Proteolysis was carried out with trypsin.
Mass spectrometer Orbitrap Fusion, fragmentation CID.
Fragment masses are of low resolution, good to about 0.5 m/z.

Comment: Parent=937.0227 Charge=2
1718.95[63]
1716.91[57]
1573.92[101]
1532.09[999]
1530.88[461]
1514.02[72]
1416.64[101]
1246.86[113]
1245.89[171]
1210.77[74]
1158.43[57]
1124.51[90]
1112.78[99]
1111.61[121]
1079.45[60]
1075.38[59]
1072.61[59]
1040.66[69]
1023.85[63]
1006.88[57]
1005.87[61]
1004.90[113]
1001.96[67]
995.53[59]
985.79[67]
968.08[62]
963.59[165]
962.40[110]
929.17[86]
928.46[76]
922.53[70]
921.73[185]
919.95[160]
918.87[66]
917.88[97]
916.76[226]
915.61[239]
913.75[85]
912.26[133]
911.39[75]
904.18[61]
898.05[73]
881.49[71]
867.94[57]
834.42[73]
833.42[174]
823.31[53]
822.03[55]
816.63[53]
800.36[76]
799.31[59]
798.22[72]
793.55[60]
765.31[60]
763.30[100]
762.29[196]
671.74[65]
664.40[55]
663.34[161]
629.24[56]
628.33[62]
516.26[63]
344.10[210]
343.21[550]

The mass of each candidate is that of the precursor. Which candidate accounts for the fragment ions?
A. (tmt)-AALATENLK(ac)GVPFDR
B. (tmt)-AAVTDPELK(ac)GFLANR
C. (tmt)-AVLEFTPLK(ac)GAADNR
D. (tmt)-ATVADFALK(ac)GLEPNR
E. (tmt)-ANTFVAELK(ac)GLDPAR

Candidate E. Series b and y, matched ions: 0 for A, 2 for B, 1 for C, 4 for D and 15 for E.

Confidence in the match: confident
What each peak is: 343.21 y3 | 628.33 y6 | 911.39 y8 | 1040.66 y9 | 1111.61 y10 | 1210.77 y11 | 516.26 b3 | 663.34 b4 | 762.29 b5 | 833.42 b6 | 962.40 b7 | 1245.89 b9 | 1530.88 b12 | 664.40 b4 M+1 | 763.30 b5 M+1 | 834.42 b6 M+1 | 1112.78 y10 M+1 | 1246.86 b9 M+1